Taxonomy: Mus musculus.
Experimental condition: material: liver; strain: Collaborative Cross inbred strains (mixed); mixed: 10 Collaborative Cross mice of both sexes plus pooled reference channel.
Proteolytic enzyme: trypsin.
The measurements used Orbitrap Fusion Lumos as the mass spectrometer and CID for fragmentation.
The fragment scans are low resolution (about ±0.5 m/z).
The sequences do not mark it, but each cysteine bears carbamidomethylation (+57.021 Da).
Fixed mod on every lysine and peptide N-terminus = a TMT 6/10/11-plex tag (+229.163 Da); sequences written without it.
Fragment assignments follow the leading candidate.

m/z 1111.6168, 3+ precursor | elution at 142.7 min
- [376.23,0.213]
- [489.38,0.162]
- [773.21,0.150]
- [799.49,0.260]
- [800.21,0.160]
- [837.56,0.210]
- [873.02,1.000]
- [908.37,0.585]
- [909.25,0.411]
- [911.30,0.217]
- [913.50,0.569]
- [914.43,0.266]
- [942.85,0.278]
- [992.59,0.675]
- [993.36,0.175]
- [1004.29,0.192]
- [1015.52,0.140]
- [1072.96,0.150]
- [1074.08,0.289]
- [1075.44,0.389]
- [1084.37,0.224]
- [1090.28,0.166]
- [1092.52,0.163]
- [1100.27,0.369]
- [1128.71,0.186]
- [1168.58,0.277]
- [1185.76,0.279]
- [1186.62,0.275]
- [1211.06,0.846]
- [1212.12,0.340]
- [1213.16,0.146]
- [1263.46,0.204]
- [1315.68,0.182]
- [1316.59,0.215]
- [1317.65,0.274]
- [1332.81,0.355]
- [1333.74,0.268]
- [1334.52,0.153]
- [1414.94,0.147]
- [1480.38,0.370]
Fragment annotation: 376.23 [y_1]; 489.38 [y_2]; 913.50 [y_6]; 1128.71 [y_8]; 1185.76 [y_9]; 1332.81 [y_10]; 911.30 [b_6]; 1168.58 [b_9]; 908.37 [b_17^2]; 1211.06 [b_23^2]; 799.49 [y_5-NH3 or b_14-H2O^2]; 914.43 [y_6 M+1]; 1333.74 [y_10 M+1]
Suggested sequence: PM[Oxidation]NPLITGVFGATAGAASVFGNTPLDVIK
ID confidence: very likely, 85%
Other contenders: none of these (long shot, 15%)
Precursor mass error: +0.9 ppm
Intensity explained: 38%
Measured neutral mass: 3331.829 Da